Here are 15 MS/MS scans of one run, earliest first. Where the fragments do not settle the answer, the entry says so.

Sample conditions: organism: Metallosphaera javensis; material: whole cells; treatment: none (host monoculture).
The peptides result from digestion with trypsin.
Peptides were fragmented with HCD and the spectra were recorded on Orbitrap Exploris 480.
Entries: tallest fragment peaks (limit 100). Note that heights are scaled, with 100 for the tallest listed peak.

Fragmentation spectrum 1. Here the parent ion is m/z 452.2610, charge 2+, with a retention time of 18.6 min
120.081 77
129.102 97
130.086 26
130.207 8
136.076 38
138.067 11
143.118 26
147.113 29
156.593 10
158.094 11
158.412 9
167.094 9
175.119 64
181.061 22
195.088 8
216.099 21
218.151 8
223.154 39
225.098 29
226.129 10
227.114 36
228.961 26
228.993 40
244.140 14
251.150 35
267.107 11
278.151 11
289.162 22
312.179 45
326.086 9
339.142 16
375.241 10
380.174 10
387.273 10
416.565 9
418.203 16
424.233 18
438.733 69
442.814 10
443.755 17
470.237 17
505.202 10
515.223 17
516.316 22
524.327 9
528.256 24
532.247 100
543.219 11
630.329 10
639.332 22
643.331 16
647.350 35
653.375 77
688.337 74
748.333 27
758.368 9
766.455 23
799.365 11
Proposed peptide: no confident match

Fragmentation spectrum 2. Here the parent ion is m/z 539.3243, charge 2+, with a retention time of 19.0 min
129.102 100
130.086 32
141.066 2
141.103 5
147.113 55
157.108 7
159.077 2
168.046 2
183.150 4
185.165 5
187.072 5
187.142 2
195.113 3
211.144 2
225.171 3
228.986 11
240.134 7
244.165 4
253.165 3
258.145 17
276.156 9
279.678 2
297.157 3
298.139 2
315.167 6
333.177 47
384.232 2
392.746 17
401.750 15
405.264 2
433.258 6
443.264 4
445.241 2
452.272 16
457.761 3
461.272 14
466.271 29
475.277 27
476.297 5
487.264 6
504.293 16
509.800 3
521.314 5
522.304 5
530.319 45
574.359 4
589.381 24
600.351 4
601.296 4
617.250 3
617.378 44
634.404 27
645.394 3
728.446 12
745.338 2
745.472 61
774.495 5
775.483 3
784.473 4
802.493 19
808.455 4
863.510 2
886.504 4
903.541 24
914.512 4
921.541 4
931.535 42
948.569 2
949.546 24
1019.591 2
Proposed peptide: no reliable match

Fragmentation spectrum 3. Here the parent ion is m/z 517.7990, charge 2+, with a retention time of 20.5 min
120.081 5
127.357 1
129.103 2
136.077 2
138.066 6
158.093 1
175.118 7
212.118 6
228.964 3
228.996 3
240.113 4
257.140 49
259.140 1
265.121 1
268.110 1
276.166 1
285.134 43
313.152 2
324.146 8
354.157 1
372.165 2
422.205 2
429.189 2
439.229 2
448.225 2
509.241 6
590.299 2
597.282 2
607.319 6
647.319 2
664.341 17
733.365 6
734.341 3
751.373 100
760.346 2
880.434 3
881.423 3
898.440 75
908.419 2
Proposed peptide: unknown
Part of the spectrum fits: HFSGPAYTR [z=2] - y1 175.12, y2 276.17, b2 285.13, b3 372.17, b4 429.19, y3 439.23, b6 597.28, y5 607.32, y6 664.34, y7 751.37, b7 760.35, y8 898.44

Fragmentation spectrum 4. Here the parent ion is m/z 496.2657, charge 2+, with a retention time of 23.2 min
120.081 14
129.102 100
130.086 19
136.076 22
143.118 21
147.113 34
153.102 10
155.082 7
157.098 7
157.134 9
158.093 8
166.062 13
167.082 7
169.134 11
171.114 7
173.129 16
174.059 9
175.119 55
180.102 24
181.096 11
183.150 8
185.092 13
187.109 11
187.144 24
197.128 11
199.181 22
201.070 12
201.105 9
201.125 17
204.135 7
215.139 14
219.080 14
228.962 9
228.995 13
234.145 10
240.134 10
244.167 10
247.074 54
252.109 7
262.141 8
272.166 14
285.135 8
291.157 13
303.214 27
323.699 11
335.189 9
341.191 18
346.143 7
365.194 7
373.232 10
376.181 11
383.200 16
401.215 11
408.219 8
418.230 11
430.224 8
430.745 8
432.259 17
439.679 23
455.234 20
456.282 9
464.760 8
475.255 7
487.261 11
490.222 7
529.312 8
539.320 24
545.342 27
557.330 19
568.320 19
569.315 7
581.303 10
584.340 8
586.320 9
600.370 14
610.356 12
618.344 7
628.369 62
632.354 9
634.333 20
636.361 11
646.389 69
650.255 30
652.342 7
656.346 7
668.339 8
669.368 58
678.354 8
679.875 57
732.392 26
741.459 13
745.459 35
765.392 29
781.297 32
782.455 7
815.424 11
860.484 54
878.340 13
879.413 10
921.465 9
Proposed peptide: MDISSVLAR [30%]
Ion assignments:
mz,ion
158.09,y1-NH3
175.12,y1
219.08,a2
247.07,b2
373.23,y7++
430.75,y8++
487.26,precursor-H2O++
545.34,y5
745.46,y7
860.48,y8

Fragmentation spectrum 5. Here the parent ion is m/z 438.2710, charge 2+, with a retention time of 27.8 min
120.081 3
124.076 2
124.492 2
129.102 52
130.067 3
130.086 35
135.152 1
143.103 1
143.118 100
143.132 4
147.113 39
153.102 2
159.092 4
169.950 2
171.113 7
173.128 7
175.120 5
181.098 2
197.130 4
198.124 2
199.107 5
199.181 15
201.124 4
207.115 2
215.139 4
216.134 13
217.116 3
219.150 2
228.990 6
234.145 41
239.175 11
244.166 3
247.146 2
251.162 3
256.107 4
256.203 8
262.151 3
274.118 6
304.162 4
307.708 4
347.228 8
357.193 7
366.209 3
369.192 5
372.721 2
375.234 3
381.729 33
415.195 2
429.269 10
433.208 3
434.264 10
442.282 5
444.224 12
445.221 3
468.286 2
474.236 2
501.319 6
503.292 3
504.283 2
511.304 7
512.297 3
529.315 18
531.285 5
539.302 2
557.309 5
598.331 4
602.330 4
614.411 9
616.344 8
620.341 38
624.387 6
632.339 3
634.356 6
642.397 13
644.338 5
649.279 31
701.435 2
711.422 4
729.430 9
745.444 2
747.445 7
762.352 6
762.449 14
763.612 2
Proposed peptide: KFVEKPK [45%]
Ion assignments:
mz,ion
120.08,imm F
129.10,y1-H2O
130.09,y1-NH3
147.11,y1
244.17,y2
429.27,precursor-H2O++
504.28,b4
701.44,a6
711.42,b6-H2O
729.43,b6
747.45,y6

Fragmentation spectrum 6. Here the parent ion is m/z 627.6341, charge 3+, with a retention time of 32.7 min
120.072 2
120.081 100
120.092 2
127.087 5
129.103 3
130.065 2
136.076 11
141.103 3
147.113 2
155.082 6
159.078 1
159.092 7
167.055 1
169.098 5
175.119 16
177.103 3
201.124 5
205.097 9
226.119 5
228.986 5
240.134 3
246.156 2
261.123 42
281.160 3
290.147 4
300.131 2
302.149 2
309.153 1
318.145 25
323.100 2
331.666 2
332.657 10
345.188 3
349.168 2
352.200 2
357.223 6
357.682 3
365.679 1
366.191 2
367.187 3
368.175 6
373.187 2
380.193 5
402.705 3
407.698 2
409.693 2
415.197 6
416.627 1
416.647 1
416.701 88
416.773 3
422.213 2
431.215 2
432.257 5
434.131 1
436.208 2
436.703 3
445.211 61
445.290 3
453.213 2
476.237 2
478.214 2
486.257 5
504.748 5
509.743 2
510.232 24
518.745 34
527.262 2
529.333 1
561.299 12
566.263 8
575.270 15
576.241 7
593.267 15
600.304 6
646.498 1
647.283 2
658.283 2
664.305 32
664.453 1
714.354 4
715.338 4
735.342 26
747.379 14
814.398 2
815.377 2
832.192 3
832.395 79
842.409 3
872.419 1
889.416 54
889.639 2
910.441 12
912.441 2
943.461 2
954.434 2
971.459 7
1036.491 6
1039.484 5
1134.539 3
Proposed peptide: unidentified

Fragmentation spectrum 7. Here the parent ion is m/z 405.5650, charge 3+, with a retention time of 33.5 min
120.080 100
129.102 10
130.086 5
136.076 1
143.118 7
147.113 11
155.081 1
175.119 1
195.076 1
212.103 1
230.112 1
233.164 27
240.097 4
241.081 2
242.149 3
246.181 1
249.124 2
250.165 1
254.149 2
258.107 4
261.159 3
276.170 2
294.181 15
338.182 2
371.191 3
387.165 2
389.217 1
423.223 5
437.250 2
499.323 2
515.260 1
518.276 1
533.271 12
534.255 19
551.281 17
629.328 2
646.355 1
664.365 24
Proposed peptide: no peptide assigned

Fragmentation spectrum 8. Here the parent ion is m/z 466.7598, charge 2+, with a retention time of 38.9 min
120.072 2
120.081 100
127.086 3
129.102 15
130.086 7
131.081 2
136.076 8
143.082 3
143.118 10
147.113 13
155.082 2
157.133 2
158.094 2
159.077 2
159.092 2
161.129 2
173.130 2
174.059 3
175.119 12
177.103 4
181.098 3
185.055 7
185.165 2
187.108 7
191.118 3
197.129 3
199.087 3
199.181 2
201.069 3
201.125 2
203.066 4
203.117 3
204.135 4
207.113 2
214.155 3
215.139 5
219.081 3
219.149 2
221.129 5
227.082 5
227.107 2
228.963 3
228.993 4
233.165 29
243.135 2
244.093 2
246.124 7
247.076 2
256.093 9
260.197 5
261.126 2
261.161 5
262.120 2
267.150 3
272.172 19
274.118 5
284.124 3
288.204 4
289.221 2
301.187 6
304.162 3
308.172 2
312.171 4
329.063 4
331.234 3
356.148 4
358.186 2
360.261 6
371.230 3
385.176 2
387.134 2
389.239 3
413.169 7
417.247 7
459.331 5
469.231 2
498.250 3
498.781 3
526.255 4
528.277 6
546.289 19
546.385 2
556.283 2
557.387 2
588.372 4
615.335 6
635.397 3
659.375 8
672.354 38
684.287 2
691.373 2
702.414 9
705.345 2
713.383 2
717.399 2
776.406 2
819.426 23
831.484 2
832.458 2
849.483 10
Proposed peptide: IFGPEEIK [80%]
Ion assignments:
mz,ion
120.08,imm F
129.10,y1-H2O
130.09,y1-NH3
147.11,y1
233.17,a2
260.20,y2
261.16,b2
284.12,int GPE
308.17,y5++
356.15,int PEE
371.23,y3-H2O
389.24,y3
413.17,int GPEE
469.23,int PEEI
615.34,y5
672.35,y6
819.43,y7

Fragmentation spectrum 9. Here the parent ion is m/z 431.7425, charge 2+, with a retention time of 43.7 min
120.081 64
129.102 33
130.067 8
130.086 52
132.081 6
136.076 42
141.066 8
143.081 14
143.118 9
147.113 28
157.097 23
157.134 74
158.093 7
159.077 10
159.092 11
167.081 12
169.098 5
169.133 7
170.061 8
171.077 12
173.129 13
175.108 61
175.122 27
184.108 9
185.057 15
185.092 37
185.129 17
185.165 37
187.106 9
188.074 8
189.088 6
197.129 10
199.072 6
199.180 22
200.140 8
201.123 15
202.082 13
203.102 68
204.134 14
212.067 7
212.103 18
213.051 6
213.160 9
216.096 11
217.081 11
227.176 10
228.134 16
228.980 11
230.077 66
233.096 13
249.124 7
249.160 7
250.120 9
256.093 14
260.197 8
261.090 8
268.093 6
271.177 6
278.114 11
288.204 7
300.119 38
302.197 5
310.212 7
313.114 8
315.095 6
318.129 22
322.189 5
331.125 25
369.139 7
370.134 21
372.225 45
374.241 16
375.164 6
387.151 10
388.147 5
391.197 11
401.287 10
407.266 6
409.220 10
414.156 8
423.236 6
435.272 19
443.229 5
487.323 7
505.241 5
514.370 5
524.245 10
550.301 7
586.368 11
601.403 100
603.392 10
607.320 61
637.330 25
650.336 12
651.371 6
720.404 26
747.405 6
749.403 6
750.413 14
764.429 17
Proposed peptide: AAIGDFIR [90%]
Elemental formula: C39H63N11O11
Error: -0.5 ppm
Order not shown by the fragments: none
Ion assignments:
mz,ion
120.08,imm F
143.08,b2
158.09,y1-NH3
175.12,y1
271.18,y2-NH3
288.20,y2
435.27,y3
550.30,y4
607.32,y5
720.40,y6

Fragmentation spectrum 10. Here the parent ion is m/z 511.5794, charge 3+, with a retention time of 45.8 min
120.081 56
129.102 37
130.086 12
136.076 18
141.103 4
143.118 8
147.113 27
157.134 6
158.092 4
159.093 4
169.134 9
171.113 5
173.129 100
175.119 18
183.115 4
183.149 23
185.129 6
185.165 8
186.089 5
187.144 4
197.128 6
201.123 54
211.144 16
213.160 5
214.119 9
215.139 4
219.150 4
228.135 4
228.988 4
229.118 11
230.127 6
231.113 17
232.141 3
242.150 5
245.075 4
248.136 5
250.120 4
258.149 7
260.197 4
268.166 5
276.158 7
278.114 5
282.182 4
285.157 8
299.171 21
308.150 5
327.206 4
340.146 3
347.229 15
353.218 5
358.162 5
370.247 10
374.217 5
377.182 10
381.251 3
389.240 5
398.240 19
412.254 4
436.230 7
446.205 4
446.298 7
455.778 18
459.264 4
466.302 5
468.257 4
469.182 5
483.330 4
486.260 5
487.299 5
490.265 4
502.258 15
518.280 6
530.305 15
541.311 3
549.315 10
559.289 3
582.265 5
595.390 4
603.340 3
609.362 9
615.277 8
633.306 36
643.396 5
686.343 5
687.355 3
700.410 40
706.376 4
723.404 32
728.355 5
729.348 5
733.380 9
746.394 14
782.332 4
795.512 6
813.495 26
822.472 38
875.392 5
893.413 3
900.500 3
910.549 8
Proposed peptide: no confident match
Part of the spectrum fits: LPLGIAQVGR [z=2] - y1 175.12, b2 211.14, y2 232.14, b4 381.25, y4 459.26, y5 530.31, y7 700.41, y8 813.50, y9 910.55

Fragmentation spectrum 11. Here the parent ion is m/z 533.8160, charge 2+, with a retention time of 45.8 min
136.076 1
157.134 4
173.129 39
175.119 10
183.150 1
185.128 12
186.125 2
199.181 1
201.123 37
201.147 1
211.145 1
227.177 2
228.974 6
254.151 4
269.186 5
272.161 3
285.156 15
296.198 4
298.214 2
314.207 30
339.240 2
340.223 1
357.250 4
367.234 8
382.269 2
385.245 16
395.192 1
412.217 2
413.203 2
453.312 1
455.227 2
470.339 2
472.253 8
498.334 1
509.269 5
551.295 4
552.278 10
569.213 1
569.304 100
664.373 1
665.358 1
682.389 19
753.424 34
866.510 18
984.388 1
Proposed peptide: SLLALPPAER [95%]
Elemental formula: C48H83N13O14
Error: -0.7 ppm
Order not shown by the fragments: S1-L2, P7-E9
Ion assignments:
mz,ion
157.13,int LA-CO
173.13,a2
175.12,y1
183.15,int LP-CO
185.13,int LA
199.18,int LL-CO
201.12,b2
211.15,int LP
227.18,int LL
285.16,y5++
296.20,b3-H2O
298.21,int LLA
314.21,b3
357.25,a4
367.23,b4-H2O
385.25,b4
395.19,int PPAE
455.23,y4-NH3
472.25,y4
498.33,b5
551.30,y5-H2O
552.28,y5-NH3
569.30,y5
664.37,y6-H2O
665.36,y6-NH3
682.39,y6
753.42,y7
866.51,y8

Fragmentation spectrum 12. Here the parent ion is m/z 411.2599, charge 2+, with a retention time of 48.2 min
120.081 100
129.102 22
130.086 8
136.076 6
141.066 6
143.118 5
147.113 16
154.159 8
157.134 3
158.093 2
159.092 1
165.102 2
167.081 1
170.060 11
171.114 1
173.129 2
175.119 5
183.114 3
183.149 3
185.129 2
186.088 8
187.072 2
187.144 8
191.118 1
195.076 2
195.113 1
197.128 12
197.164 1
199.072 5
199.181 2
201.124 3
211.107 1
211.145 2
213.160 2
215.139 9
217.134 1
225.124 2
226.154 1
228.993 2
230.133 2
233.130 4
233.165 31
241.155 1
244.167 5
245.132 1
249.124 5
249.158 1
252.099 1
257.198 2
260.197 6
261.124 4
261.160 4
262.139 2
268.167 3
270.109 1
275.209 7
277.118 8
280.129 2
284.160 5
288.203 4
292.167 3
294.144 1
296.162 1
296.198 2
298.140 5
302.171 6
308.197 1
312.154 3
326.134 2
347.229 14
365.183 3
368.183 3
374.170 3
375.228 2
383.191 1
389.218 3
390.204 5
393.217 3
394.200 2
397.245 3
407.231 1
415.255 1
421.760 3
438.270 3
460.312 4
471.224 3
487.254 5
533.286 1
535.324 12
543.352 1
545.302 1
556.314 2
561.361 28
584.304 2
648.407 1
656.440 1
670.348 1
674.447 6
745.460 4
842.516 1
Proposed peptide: FITISIK [85%] / FITISLK [10%]
Elemental formula: C40H68N8O10
Error: -0.7 ppm
Order not shown by the fragments: none
Ion assignments, assuming the first:
mz,ion
120.08,imm F
129.10,y1-H2O
130.09,y1-NH3
147.11,y1
173.13,int IS-CO
183.11,int IS-H2O
187.14,int IT-CO
197.13,int IT-H2O
201.12,int IS
215.14,int IT
233.17,a2
260.20,y2
261.16,b2
284.16,int TIS-H2O
302.17,int TIS
347.23,y3
415.26,int ITIS
460.31,y4
543.35,y5-H2O
561.36,y5
656.44,y6-H2O
674.45,y6

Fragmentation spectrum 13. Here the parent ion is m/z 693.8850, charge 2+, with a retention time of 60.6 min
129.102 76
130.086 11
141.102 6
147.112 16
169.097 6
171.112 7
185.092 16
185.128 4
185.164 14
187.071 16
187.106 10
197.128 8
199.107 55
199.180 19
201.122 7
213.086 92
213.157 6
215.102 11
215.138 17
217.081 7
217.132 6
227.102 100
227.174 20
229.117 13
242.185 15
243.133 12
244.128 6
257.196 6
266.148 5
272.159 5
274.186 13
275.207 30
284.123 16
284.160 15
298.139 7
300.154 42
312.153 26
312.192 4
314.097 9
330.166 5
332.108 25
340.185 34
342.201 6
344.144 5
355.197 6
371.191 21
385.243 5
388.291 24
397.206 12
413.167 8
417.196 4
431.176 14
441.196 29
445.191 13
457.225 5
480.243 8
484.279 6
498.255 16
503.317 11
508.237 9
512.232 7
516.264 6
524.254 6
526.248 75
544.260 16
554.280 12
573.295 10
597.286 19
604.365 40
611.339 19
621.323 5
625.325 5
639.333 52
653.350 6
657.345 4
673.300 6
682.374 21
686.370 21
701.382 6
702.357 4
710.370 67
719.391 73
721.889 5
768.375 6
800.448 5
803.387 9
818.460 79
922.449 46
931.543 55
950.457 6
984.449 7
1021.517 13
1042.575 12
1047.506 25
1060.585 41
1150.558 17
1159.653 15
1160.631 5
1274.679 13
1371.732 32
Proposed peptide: IIIPFTEPSDVR [75%]
Ion assignments:
mz,ion
199.18,a2
227.17,b2
274.19,y2
524.25,y9++
573.30,y5
803.39,y7
950.46,y8
1047.51,y9

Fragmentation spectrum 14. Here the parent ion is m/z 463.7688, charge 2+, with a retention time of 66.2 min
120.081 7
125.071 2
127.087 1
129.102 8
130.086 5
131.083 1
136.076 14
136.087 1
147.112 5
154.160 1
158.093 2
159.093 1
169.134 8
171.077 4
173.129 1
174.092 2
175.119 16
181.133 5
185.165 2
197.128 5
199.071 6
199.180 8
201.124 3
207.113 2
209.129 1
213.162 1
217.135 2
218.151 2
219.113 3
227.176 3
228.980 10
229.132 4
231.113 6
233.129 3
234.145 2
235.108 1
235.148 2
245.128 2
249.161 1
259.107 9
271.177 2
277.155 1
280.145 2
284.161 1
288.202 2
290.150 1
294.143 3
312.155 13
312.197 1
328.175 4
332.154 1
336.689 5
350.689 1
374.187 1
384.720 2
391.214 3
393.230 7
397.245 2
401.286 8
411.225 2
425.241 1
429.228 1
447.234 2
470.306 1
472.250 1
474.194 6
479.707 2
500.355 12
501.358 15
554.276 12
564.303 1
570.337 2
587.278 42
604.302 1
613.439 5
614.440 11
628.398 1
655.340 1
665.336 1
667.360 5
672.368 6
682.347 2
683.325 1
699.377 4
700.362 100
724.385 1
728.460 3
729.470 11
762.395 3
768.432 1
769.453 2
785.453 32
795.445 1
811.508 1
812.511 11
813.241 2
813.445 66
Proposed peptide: none found

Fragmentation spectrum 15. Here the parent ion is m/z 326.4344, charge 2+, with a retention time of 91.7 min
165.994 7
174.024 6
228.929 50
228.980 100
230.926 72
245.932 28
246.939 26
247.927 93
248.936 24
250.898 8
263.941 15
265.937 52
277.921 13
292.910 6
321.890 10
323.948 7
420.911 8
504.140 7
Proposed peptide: none found